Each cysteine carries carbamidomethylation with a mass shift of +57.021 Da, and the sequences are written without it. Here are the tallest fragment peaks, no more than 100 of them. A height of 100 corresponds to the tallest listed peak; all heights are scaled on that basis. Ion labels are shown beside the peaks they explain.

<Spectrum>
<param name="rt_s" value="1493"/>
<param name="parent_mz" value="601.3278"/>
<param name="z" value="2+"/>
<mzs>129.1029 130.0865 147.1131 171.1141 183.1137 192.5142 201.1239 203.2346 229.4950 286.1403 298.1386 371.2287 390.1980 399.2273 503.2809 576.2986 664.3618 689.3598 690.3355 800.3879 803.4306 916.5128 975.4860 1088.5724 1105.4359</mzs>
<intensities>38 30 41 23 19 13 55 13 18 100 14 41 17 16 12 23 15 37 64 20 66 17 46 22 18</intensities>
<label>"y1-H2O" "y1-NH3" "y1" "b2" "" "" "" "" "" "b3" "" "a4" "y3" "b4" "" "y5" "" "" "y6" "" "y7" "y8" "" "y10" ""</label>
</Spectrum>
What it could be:
#1 LGDIINSVNEK [very strong]
Monoisotopic mass: 1200.6350 Da | Error: +5.0 ppm | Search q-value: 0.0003 | Residues whose order the peaks leave open: S7-V8, N9-E10

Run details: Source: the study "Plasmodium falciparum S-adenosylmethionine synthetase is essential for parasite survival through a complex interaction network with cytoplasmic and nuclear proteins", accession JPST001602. Proteins were subjected to digestion with trypsin. Fragmentation type: HCD.